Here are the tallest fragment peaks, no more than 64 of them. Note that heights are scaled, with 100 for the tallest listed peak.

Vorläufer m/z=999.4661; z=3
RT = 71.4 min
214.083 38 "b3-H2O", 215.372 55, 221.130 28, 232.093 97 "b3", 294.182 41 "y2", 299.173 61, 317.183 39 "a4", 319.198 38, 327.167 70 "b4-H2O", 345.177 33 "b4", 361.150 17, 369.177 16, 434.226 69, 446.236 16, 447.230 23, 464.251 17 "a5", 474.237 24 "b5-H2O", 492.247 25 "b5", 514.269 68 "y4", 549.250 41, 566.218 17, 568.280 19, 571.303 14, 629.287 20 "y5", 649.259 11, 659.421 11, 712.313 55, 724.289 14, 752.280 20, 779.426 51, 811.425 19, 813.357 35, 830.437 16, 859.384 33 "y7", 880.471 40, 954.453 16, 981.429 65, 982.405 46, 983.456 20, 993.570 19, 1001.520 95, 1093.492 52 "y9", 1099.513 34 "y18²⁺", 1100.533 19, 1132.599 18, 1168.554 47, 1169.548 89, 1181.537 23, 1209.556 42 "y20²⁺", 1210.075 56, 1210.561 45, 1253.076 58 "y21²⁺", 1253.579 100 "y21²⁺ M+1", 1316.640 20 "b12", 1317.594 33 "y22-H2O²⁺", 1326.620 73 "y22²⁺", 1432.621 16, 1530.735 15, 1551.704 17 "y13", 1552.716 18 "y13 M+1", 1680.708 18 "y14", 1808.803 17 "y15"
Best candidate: SGSIFSGYFLEKENTDKSFTEDGYFK
Match probability: 0.99
Could also be: nothing close
PTMs: none
Precursor mass error: +0.0 ppm
Explained intensity: 44%
Bond coverage: 13 of 25
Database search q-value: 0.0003
Protein match: Acyl-CoA synthetase (PF3D7_0731600, Q8I6Z1)
Residues: 532-557
Species: Plasmodium falciparum
Order not shown by the fragments: S1-S3, G7-Y8, F9-E11, N14-K17, S18-F19, T20-E21, G23-Y24, F25-K26

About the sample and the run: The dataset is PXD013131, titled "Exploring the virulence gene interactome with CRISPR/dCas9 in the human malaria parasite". Organism: Plasmodium falciparum 3D7. The sample: strain: 3D7. Proteolysis: trypsin. The peptide ions were fragmented by HCD; the mass spectrometer was Q Exactive HF-X.